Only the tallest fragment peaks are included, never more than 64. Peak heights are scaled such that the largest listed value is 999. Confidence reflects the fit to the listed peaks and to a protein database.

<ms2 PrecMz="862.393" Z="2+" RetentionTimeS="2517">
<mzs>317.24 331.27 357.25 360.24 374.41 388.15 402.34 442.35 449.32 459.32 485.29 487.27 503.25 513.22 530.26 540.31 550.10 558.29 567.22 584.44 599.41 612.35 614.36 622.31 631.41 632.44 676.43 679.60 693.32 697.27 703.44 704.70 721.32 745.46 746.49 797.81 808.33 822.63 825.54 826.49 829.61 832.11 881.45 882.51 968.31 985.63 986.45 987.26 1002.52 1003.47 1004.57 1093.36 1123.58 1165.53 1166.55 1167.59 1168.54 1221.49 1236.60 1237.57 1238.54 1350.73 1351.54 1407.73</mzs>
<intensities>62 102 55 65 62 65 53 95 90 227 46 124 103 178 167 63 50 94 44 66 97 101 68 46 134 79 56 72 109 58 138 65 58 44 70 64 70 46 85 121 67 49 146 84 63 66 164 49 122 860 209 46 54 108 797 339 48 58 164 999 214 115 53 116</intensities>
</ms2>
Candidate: VGC(+57.02)GIAYC(+57.02)PNEENLK (almost certain, 99%)
Molecular formula: C72H114N20O25S2; Explained intensity: 69%; Protein's organism: Sus scrofa; Neutral mass: 1722.771 Da; Order not shown by the fragments: V1-C3, N10-E11, N13-K15
Explained peaks: 317.24 is b(3), 357.25 is y(3)-NH3, 374.41 is y(3), 459.32 is a(5), 485.29 is y(4)-H2O, 487.27 is b(5), 503.25 is y(4), 530.26 is a(6), 540.31 is b(6)-H2O, 558.29 is b(6), 614.36 is y(5)-H2O, 703.44 is b(7)-H2O, 721.32 is b(7), 746.49 is y(6), 825.54 is y(7)-H2O, 826.49 is y(7)-NH3, 881.45 is b(8), 882.51 is b(8) isotope, 986.45 is y(8)-NH3, 987.26 is y(8)-NH3 isotope, 1003.47 is y(8), 1004.57 is y(8) isotope, 1166.55 is y(9), 1167.59 is y(9) isotope, 1221.49 is b(11), 1237.57 is y(10), 1238.54 is y(10) isotope, 1350.73 is y(11), 1351.54 is y(11) isotope, 1407.73 is y(12)

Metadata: This one is from Sus scrofa domesticus. enzyme=trypsin. The fragmentation method was CID, and the measurements were made on LTQ Orbitrap Velos. Fragment masses are of low resolution, good to about 0.5 m/z.